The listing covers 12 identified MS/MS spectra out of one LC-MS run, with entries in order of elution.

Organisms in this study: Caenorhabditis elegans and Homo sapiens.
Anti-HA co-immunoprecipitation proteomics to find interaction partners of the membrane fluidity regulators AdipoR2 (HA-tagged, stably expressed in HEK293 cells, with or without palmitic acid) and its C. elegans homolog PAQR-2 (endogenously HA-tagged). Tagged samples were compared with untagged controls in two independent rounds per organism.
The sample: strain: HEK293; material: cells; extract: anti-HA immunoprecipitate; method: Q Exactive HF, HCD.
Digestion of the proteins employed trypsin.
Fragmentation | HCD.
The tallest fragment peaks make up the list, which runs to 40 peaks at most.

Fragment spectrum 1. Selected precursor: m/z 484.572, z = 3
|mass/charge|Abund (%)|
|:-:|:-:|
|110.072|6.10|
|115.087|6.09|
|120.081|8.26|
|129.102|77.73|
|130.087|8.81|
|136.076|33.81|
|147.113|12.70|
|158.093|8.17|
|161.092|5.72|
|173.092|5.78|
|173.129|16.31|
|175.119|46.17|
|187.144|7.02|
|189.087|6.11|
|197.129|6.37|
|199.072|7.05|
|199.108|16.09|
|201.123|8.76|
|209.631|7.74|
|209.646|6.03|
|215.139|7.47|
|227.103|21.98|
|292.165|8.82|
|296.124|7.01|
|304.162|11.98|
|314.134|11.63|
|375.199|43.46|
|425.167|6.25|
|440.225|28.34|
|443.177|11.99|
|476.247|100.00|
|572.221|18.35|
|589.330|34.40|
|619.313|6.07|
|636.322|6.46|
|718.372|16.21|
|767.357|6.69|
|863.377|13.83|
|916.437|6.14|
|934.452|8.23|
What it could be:
1) YKPESEELTAER [98%]
Formula: C62H98N16O24
Measured neutral mass: 1450.694 Da
Explained peaks: {"y4": 476.247, "y1": 175.119, "y3": 375.199, "y5": 589.330, "immonium Y": 136.076, "int(PE)": 227.103, "int(PESEE)": 572.221, "y6": 718.372, "int(PE-CO)": 199.108, "b7": 863.377, "int(PESE)": 443.177, "y2": 304.162, "int(PES)": 314.134, "b2": 292.165, "y8": 934.452, "y1-NH3": 158.093, "int(LT)": 215.139, "int(LT-CO)": 187.144, "int(PES-H2O)": 296.124, "int(LT-H2O)": 197.129, "y8-H2O": 916.437, "int(TA)": 173.092}

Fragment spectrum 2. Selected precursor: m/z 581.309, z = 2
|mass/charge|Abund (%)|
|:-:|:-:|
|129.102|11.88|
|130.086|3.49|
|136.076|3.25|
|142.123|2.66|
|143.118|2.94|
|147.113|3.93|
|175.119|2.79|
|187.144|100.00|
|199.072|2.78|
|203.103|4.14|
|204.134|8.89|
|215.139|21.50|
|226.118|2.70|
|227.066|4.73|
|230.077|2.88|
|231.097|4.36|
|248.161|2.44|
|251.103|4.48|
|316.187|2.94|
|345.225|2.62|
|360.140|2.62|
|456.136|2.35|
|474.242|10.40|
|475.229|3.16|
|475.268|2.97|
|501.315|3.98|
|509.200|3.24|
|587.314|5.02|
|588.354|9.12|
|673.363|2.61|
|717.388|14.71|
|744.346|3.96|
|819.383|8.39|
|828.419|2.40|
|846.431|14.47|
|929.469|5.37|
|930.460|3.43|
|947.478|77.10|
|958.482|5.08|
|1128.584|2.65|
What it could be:
1) TITEEIRDGK [99%]
Formula: C48H84N14O19
Measured neutral mass: 1160.603 Da
Explained peaks: {"a2": 187.144, "y8": 947.478, "b2": 215.139, "y6": 717.388, "y7": 846.431, "y1-H2O": 129.102, "y8++": 474.242, "y2": 204.134, "y8-H2O": 929.469, "b8": 958.482, "int(TE)": 231.097, "int(TE-CO)": 203.103, "y1": 147.113, "y1-NH3": 130.086, "y8-NH3": 930.460, "y4": 475.268, "b3": 316.187, "int(TEE)": 360.140, "y7-H2O": 828.419}

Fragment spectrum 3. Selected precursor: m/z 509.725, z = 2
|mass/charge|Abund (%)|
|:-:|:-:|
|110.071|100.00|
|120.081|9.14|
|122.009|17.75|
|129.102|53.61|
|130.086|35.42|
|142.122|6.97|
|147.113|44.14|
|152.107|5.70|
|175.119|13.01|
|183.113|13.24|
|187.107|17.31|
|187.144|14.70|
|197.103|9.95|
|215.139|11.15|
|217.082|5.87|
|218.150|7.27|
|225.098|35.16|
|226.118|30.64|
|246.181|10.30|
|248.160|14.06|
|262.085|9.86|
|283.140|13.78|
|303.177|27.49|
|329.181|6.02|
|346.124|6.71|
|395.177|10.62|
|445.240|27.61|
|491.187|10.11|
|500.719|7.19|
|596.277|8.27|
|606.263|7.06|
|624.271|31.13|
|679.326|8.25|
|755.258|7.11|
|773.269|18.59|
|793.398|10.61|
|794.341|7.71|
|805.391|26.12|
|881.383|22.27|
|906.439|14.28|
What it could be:
1) HSDGNLC(+45.99)VK [99%]
Formula: C40H67N13O14S2
Measured neutral mass: 1017.435 Da
Explained peaks: {"immonium H": 110.071, "y1-H2O": 129.102, "y1": 147.113, "y1-NH3": 130.086, "b2": 225.098, "b6": 624.271, "y8": 881.383, "b7": 773.269, "y3": 395.177, "y2": 246.181, "a2": 197.103, "a6": 596.277, "y6": 679.326, "precursor-H2O++": 500.719, "b7-H2O": 755.258, "b6-H2O": 606.263}

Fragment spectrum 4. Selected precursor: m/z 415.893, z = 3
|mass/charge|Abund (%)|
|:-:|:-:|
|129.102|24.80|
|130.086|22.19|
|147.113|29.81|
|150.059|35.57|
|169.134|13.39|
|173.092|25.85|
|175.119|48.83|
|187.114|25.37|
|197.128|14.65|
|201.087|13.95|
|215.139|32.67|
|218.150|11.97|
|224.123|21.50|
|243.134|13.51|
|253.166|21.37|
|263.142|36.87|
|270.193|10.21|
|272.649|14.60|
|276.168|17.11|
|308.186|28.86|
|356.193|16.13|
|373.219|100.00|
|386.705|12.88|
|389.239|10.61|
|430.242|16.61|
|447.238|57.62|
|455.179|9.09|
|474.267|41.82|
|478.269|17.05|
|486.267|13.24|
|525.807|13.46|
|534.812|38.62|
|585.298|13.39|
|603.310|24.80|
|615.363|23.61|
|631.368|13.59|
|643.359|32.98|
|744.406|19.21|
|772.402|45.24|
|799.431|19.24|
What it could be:
1) MQGKVVEIGER [90%]
Formula: C52H92N16O17S
Measured neutral mass: 1244.657 Da
Explained peaks: {"y1": 175.119, "b7": 772.402, "y4": 474.267, "b6": 643.359, "y5": 603.310, "a6": 615.363, "a7": 744.406, "b5++": 272.649, "y5-H2O": 585.298, "b7++": 386.705}

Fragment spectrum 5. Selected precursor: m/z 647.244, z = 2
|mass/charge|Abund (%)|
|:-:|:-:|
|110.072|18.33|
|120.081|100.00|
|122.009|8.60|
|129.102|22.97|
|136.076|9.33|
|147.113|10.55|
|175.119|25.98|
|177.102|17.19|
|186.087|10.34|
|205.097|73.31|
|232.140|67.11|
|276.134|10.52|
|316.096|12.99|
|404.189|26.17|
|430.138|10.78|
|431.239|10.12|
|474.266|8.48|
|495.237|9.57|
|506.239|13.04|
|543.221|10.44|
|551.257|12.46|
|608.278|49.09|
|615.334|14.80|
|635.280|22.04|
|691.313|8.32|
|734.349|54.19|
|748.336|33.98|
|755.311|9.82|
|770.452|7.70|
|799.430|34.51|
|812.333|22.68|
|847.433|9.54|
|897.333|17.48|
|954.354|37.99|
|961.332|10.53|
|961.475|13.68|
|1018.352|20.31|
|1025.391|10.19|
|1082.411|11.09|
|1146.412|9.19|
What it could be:
1) FGAGC(+45.99)GM(+15.99)GFGDGR [99%]
Formula: C52H76N16O17S3
Measured neutral mass: 1292.473 Da
Explained peaks: {"immonium F": 120.081, "b2": 205.097, "y2": 232.140, "y6": 608.278, "y10-CH4SO": 954.354, "y8-CH4SO": 748.336, "y4": 404.189, "y1": 175.119, "y8": 812.333, "y10": 1018.352, "y9-CH4SO": 897.333, "a2": 177.102, "y5": 551.257, "y12-CH4SO": 1082.411, "y9": 961.332, "b3": 276.134, "int(GAG)": 186.087, "y11-CH4SO": 1025.391, "y7": 755.311, "y12": 1146.412, "y7-CH4SO": 691.313}

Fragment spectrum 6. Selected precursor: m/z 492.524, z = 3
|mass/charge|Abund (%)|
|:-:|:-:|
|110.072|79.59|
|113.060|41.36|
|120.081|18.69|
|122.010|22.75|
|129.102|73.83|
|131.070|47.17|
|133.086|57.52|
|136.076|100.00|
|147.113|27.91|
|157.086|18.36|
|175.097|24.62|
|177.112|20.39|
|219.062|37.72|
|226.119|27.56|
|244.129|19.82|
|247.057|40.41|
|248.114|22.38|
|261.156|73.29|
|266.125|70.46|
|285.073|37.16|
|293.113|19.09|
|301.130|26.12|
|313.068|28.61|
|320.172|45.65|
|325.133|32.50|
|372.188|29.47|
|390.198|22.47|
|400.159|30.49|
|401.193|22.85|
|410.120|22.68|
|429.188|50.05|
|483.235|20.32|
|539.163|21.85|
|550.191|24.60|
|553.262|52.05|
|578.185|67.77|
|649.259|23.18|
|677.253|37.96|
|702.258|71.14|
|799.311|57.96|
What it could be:
1) GAHYC(+45.99)VPC(+45.99)YENK [99%]
Formula: C62H90N16O18S4
Measured neutral mass: 1474.550 Da
Explained peaks: {"immonium Y": 136.076, "immonium H": 110.072, "y1-H2O": 129.102, "y2": 261.156, "y5": 702.258, "b3": 266.125, "b5": 578.185, "y6": 799.311, "y4": 553.262, "b4": 429.188, "int(PC(+45.99))": 247.057, "b6": 677.253, "int(PC(+45.99)-CO)": 219.062, "int(YC(+45.99)-CO)": 285.073, "y6++": 400.159, "y3-H2O": 372.188, "int(YC(+45.99))": 313.068, "y1": 147.113, "int(HY)": 301.130, "a5": 550.191, "a6": 649.259, "a4": 401.193, "int(PC(+45.99)Y)": 410.120, "y3": 390.198, "b3-H2O": 248.114, "int(PC(+45.99)YE)": 539.163, "y2-NH3": 244.129, "int(YE)": 293.113}

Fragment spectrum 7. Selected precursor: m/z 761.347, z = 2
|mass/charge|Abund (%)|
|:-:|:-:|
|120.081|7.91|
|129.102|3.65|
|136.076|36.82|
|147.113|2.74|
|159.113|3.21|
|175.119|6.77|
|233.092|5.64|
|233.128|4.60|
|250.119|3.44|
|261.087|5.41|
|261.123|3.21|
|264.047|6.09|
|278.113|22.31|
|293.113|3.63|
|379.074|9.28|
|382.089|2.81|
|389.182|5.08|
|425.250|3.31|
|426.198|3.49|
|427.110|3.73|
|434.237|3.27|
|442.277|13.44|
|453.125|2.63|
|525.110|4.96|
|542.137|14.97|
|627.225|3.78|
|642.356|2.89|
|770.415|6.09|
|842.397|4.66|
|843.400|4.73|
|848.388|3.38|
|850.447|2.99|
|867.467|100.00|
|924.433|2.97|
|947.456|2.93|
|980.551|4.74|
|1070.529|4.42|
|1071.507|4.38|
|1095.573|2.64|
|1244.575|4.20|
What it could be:
1) YNC(+45.99)DIPGAAEPVAR [99%]
Formula: C64H100N18O21S2
Measured neutral mass: 1520.679 Da
Explained peaks: {"y9": 867.467, "immonium Y": 136.076, "b2": 278.113, "b4": 542.137, "y4": 442.277, "int(NC(+45.99)D)": 379.074, "y1": 175.119, "y8": 770.415, "int(NC(+45.99))": 264.047, "b2-NH3": 261.087, "b4-NH3": 525.110, "y10": 980.551, "y12": 1244.575, "b3": 427.110, "int(PGAAE)": 426.198, "a2": 250.119, "y4-NH3": 425.250, "y9++": 434.237, "y9-NH3": 850.447, "y6": 642.356, "y11": 1095.573}

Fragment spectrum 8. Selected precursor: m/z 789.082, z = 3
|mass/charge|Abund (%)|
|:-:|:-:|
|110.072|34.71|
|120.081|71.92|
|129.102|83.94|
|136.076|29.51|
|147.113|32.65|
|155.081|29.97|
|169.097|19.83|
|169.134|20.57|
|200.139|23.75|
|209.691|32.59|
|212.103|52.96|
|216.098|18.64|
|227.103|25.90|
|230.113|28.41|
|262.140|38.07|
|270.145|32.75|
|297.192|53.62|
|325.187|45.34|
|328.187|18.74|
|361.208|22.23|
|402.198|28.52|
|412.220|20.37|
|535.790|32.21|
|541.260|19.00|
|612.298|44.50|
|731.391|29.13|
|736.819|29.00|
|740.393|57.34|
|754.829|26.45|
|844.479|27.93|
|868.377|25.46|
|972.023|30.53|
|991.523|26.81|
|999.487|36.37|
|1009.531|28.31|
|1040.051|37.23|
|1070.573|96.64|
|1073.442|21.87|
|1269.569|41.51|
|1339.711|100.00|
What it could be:
1) (+42.01)-MIPGGLSEAKPATPEIQEIVDK [90%]
Formula: C104H173N25O35S
Measured neutral mass: 2364.224 Da
Explained peaks: {"y12": 1339.711, "y9": 1070.573, "y1-H2O": 129.102, "int(AKP)": 297.192, "int(PGG)": 212.103, "int(IPGG)": 325.187, "y2": 262.140, "y20++": 1040.051, "int(PAT)": 270.145, "y1": 147.113, "y9++": 535.790, "y6": 731.391, "y7": 844.479, "y19++": 991.523, "y3": 361.208, "int(PGGLS)": 412.220, "int(PGGLSE)": 541.260, "int(IVD)": 328.187}

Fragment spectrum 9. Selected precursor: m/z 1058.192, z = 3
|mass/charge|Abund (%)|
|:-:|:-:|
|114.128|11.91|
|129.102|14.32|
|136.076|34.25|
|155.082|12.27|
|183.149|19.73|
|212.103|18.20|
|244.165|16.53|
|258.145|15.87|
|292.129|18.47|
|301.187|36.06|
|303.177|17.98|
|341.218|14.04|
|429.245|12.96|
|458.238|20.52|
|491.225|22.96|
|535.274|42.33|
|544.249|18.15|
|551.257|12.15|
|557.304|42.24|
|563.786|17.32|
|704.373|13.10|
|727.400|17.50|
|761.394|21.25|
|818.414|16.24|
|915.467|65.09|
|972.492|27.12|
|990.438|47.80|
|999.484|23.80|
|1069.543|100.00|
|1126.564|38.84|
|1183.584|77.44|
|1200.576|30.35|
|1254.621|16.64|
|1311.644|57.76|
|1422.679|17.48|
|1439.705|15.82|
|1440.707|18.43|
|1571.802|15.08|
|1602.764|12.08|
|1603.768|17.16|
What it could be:
1) KELEQVC(+45.99)NPIISGLYQGAGGPGPGGFGAQGPK [99%]
Formula: C139H218N38O43S2
Measured neutral mass: 3171.554 Da
Explained peaks: {"y12": 1069.543, "y14": 1183.584, "y10": 915.467, "y16": 1311.644, "b8": 990.438, "y12++": 535.274, "y6": 557.304, "y13": 1126.564, "y3": 301.187, "immonium Y": 136.076, "b10": 1200.576, "y11": 972.492, "y8": 761.394, "y10++": 458.238, "int(YQ)": 292.129, "y17 isotope": 1440.707, "int(NP)": 212.103, "b9++": 544.249, "b6": 727.400, "y17-NH3": 1422.679, "y13++": 563.786, "y18 isotope": 1603.768, "y15": 1254.621, "y2": 244.165, "y9": 818.414, "b2": 258.145, "y17": 1439.705, "y1-H2O": 129.102, "y7": 704.373, "y4": 429.245, "int(GP)": 155.082, "y18": 1602.764}

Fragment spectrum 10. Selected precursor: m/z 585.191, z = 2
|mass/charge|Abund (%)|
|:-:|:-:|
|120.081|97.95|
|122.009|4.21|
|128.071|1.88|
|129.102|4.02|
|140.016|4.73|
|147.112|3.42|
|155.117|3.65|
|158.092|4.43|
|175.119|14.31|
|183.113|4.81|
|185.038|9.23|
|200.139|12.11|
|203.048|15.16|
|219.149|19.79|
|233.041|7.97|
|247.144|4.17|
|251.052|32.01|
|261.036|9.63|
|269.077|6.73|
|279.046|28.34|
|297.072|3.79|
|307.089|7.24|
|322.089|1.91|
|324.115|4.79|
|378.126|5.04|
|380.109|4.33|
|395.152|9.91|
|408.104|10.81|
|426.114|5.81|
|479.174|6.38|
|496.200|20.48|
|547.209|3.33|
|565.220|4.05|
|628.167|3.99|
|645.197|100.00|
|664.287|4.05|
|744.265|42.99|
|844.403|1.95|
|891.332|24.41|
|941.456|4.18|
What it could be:
1) EC(+45.99)FVC(+45.99)TAC(+45.99)R [99%]
Formula: C44H72N12O13S6
Measured neutral mass: 1168.367 Da
Explained peaks: {"y5": 645.197, "immonium F": 120.081, "y6": 744.265, "a2": 251.052, "b2": 279.046, "y7": 891.332, "y4": 496.200, "int(FV-CO)": 219.149, "y1": 175.119, "b3-H2O": 408.104, "y3": 395.152, "b2-H2O": 261.036, "y2-NH3": 307.089, "int(C(+45.99)F-CO)": 269.077, "y4-NH3": 479.174, "b3": 426.114, "y3-NH3": 378.126, "y2": 324.115, "y1-NH3": 158.092, "int(FV)": 247.144, "y5-NH3": 628.167, "int(C(+45.99)F)": 297.072, "int(C(+45.99)TA)": 322.089}

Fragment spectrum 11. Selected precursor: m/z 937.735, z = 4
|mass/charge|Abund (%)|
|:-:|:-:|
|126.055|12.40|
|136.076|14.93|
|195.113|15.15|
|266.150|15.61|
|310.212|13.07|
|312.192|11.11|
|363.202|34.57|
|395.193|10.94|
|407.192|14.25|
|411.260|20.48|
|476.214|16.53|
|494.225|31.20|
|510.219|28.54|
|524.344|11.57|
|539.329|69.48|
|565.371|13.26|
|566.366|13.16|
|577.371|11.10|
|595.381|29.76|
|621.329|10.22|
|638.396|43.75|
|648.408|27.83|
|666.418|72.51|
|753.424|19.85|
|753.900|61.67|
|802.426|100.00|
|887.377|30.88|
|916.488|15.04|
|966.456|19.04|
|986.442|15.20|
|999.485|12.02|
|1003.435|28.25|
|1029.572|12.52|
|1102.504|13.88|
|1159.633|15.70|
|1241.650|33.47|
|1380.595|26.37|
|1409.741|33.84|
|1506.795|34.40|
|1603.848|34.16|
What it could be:
1) TPLVLAAPPPDSPPAEDVYDVPPPAPDLYDVPPGLR [90%]
Formula: C174H263N39O53
Measured neutral mass: 3746.911 Da
Explained peaks: {"y15++": 802.426, "b7": 666.418, "y5": 539.329, "y14++": 753.900, "y6": 638.396, "int(APPP)": 363.202, "y14": 1506.795, "y15": 1603.848, "y13": 1409.741, "y11": 1241.650, "int(PPPDS)": 494.225, "b6": 595.381, "int(PPAED)": 510.219, "b7-H2O": 648.408, "b4": 411.260, "y7": 753.424, "b12": 1159.633, "int(APP)": 266.150, "int(PP)": 195.113, "y8": 916.488, "immonium Y": 136.076, "int(PPPD)": 407.192, "int(PLVLAA)": 565.371, "int(PLV)": 310.212, "y9": 1029.572, "b5": 524.344, "b3": 312.192, "b6-H2O": 577.371, "int(PPAE)": 395.193, "y11++": 621.329}

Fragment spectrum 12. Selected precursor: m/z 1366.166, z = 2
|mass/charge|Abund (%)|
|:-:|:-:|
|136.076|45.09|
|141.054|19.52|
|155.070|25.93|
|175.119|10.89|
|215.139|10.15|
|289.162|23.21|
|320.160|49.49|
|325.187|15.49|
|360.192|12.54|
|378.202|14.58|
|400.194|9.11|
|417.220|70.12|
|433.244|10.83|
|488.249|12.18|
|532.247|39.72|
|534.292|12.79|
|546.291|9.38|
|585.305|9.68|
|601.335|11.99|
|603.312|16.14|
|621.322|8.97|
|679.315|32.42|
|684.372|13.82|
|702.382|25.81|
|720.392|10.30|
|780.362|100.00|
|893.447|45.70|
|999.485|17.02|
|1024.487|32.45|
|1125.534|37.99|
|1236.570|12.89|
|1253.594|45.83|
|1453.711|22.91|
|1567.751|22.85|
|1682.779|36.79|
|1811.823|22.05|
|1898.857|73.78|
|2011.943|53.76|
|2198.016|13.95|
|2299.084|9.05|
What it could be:
1) GVYITSVLSEDNSIQTMITFDQGGR [99%]
Formula: C117H187N31O42S
Measured neutral mass: 2730.317 Da
Explained peaks: {"y7": 780.362, "y17": 1898.857, "y4": 417.220, "y18": 2011.943, "b3": 320.160, "y11": 1253.594, "y8": 893.447, "immonium Y": 136.076, "y5": 532.247, "y10": 1125.534, "y15": 1682.779, "y9": 1024.487, "y6": 679.315, "b7-H2O": 702.382, "y3": 289.162, "y13": 1453.711, "y14": 1567.751, "y16": 1811.823, "b6-H2O": 603.312, "int(YIT)": 378.202, "y11-NH3": 1236.570, "b5": 534.292, "int(YIT-H2O)": 360.192, "y1": 175.119, "b4": 433.244, "b7": 720.392, "int(IT)": 215.139, "y4-NH3": 400.194, "y21": 2299.084, "b6": 621.322}